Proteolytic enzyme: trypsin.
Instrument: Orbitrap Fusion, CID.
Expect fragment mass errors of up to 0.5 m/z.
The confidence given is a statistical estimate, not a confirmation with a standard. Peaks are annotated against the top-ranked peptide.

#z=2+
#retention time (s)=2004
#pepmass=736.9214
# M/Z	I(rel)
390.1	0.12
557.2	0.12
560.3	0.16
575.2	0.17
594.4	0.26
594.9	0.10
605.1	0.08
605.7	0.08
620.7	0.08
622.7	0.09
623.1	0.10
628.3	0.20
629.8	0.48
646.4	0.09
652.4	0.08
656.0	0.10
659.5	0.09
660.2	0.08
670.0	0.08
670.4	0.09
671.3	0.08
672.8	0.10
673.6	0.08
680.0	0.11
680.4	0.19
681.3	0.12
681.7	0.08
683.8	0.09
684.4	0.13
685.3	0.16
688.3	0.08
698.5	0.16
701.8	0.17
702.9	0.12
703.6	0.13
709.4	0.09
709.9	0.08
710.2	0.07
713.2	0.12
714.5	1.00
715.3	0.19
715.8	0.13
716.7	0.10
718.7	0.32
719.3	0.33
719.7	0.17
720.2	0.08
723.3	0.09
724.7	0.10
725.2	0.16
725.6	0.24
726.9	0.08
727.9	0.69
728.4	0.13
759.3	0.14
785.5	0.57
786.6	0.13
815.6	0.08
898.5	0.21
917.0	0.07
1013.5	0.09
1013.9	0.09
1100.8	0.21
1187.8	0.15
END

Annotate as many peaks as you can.
y4 = 390.1 | y7 +PVK = 714.5 | y8 +A = 785.5 | y9 +L = 898.5 | y10 +D = 1013.5 | y11 +S = 1100.8 | y12 +S = 1187.8 | y12 2+ = 594.4 | y13 2+ +A = 629.8 | y14 2+ +T = 680.4 | b6 = 575.2 | b7 +L = 688.3 | b8 +A = 759.3 | b6-H2O = 557.2 | b7-H2O = 670.4 | precursor-H2O 2+ = 727.9 | y7 isotope = 715.3 | y8 isotope = 786.6

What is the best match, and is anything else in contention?
ITASSDLAPVKGSVK
Confidence: 0.99

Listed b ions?
b6, b7 and b8.

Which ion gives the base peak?
m/z 714.5 is assigned as y7, that is, the last 7 residues (PVKGSVK), charge 1+.

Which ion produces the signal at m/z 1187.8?
m/z 1187.8 is identified as y12, representing the last 12 residues (SSDLAPVKGSVK), charge 1+.